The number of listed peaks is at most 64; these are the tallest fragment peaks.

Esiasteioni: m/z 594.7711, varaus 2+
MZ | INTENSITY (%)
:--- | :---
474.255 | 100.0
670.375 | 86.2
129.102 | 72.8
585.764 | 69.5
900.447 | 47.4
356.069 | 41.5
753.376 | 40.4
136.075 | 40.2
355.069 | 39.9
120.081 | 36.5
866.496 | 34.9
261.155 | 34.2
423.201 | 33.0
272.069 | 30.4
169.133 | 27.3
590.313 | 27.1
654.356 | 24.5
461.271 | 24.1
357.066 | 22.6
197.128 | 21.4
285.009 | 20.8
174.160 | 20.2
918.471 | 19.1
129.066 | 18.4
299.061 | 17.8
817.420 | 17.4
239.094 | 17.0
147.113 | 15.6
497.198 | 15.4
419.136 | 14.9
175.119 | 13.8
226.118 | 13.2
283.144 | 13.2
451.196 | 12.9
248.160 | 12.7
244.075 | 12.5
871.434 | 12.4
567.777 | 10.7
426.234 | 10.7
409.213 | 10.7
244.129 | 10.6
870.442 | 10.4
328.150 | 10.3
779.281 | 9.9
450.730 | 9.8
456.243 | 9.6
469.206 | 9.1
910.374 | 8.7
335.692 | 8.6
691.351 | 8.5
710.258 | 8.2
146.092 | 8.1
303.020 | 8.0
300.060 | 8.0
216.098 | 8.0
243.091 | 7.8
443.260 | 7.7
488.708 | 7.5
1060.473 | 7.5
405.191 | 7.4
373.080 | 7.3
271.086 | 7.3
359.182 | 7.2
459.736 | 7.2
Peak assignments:
147.113	y1+ +K
261.155	y2+ +N
461.271	y4+ +SL
590.313	y5+ +E
753.376	y6+ +Y
900.447	y7+ +F
450.730	y7++
1060.473	y8+ +C[+57.0215]
129.102	y1-H2O+
244.129	y2-NH3+
443.260	y4-H2O+
271.086	b2-H2O+
272.069	b2-NH3+
419.136	b3-NH3+
710.258	b5-H2O+
910.374	b7-H2O+
585.764	prec-H2O++
120.081	Imm-F
136.075	Imm-Y
Rank 1: QC[+57.0215]FYESLNK
Conf.: 99%
Other possibilities: n/a
Formula: C52H77N13O17S
Precursor error: -0.4 ppm
Bond coverage: 7 of 8
Protein match: Emp24p (EMP24, Q59V63)
Location: 29-37
Precursor neutral mass: 1187.528 Da
Another precursor seems to contribute: KSINPNYTPVPVPETK/3 at m/z 595.33, with y2+ 248.160, y4+ 474.255, b6+ 654.356, y6+ 670.375, b7+ 817.420, y8+ 866.496, b8+ 918.471

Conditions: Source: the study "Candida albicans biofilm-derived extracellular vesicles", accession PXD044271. Material from Candida albicans was analysed. Biofilm EVs (20 µg protein) lysed in SDS with sonication, TCA precipitated, SP3 bead cleanup, DTT/IAA, Trypsin/Lys-C digestion; nanoLC (PepMap C18) coupled to Q Exactive, data-dependent MS/MS, Mascot search against Swiss-Prot Fungi. Experimental condition: strain: SC5314; material: biofilm-derived extracellular vesicles; medium: RPMI 1640 with HEPES; time: 48 h biofilm growth. The sample was digested using trypsin. Run on Q Exactive HF.